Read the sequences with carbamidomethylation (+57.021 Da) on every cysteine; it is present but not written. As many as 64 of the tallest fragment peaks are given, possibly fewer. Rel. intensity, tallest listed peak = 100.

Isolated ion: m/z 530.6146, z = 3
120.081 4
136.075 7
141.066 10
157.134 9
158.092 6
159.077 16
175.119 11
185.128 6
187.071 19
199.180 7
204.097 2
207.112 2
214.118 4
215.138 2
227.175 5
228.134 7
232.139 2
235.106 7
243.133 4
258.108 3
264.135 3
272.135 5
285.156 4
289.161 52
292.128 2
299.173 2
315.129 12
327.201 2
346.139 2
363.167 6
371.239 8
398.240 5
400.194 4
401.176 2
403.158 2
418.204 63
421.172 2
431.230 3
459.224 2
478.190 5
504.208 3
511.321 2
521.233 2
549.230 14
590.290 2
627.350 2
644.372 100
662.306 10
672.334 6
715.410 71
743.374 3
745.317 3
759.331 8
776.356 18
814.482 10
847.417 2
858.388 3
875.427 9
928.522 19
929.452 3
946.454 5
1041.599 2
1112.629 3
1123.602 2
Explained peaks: y1+ 175.12; y2+ 232.14; y3+ 289.16; y4+ 418.20; y6+ 644.37; y7+ 715.41; y8+ 814.48; y9+ 928.52; y10+ 1041.60; y11+ 1112.63; b2+ 187.07; b3+ 315.13; b4+ 478.19; b5+ 549.23; b6+ 662.31; b7+ 776.36; b8+ 875.43; b9+ 946.45; y1-NH3+ 158.09; y3-NH3+ 272.14; y4-H2O+ 400.19; y4-NH3+ 401.18; y6-NH3+ 627.35; b7-NH3+ 759.33; b8-NH3+ 858.39; a2+ 159.08; a5+ 521.23; internal AI-CO 157.13; internal AI 185.13; internal LL-CO 199.18; internal YA-CO 207.11; internal NV 214.12; internal LE-CO 215.14; internal LL 227.18; internal IN 228.13; internal YA 235.11; internal LE 243.13; internal EQ 258.11; internal QY-CO 264.14; internal NVA 285.16; internal QY 292.13; internal AIN 299.17; internal INV 327.20; internal QYA 363.17; internal AINV 398.24; internal EQY-H2O 403.16; internal EQY 421.17; immonium Y 136.08
Possible sequences: {"GEQYAINVALLEGGR": 0.99}
Mods: none
Calculated monoisotopic mass: 1588.8209 Da
Error: +0.7 ppm
Backbone bonds with an ion: 12 of 14
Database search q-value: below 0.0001
From protein: 3'(2'),5'-bisphosphate nucleotidase (SMACR_04112, A0A8S8ZIN2)
Residues: 165-179
Taxon: Sordaria macrospora
Neutral mass: 1588.822 Da

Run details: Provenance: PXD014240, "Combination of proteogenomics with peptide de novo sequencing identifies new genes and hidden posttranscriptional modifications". The sample is from Sordaria macrospora. Recorded for this sample: strain: R19027 (wild type); genotype: wild type; genome: PRJNA391581; material: mycelium; time: 7 days; medium: BMM liquid medium; method: trypsin digestion, pH 8. Proteins were cut into peptides with trypsin.